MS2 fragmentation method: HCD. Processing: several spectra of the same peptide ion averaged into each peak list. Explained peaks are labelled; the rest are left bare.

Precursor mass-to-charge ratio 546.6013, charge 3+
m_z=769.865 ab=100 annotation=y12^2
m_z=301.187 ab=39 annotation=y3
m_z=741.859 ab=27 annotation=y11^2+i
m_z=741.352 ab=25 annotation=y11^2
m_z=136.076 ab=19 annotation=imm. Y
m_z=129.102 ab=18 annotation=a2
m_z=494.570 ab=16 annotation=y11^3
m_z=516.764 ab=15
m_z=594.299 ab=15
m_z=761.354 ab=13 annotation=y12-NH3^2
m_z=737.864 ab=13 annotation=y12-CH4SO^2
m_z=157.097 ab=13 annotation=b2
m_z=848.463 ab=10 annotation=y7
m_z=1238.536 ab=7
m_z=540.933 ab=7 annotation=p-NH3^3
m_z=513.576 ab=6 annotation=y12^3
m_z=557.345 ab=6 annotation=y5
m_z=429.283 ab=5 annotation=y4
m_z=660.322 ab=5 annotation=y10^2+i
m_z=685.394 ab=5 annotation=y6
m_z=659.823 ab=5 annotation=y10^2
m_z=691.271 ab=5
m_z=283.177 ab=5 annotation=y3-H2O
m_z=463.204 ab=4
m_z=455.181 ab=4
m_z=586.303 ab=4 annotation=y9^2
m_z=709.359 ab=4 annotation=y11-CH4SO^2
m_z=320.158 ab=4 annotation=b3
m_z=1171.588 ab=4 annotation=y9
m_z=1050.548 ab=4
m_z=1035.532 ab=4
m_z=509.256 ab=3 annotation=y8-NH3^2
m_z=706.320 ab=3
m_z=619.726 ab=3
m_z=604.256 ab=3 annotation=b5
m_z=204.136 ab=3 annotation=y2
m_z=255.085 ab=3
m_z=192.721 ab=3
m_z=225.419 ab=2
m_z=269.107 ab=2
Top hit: VGYM[Oxidation]HWYQQKPGK, 0.80; VGYMHW[Oxidation]YQQKPGK, 0.15